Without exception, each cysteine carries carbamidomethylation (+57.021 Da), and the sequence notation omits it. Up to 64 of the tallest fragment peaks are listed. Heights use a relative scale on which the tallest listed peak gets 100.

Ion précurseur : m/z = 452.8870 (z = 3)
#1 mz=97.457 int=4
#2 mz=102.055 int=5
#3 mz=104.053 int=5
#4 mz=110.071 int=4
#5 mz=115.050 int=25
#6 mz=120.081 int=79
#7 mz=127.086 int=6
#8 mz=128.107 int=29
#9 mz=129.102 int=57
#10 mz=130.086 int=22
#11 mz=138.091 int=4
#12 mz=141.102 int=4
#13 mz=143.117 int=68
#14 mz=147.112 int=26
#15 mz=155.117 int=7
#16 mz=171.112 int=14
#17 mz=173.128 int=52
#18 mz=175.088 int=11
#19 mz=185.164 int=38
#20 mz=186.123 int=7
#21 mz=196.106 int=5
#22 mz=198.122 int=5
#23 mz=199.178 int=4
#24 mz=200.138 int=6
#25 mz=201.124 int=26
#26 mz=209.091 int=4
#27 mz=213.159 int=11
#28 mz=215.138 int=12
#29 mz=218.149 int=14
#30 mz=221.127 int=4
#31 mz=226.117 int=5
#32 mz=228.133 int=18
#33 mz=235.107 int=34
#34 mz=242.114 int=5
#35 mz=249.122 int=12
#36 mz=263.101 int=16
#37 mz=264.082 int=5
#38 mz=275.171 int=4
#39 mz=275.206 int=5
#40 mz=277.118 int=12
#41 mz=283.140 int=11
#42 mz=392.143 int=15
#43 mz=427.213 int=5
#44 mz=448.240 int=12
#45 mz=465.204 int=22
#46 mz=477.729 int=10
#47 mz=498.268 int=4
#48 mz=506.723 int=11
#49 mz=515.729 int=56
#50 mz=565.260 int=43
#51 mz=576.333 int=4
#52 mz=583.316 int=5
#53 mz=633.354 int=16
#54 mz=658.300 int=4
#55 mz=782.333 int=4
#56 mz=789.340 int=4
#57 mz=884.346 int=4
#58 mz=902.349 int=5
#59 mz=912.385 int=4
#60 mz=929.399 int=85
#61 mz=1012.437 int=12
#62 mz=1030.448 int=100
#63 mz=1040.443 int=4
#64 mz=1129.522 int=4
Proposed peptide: GGIVTCAMFICK
Assignment confidence: 90%
Modifications: only the fixed ones
Elemental formula: C58H97N15O16S3
Calculated monoisotopic mass: 1355.6400 Da
Precursor mass error: -0.6 ppm
Share of listed intensity explained: 70%
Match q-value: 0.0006
Observed mass: 1355.639 Da
Labelled peaks: 147.112: y1, 929.399: y7, 465.204: y7 2+, 1030.448: y8, 515.729: y8 2+, 1129.522: y9, 565.260: y9 2+, 115.050: b2, 228.133: b3, 129.102: y1-H2O, 130.086: y1-NH3, 912.385: y7-NH3, 1012.437: y8-H2O, 506.723: y8-H2O 2+, 200.138: a3, 143.117: int GI-CO, 171.112: int GI, 173.128: int VT-CO, 185.164: int IV-CO, 201.124: int VT, 213.159: int IV, 104.053: immonium M, 120.081: immonium F

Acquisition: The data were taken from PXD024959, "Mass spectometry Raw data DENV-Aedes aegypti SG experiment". The study covers Aedes aegypti and Dengue virus. Protease: trypsin.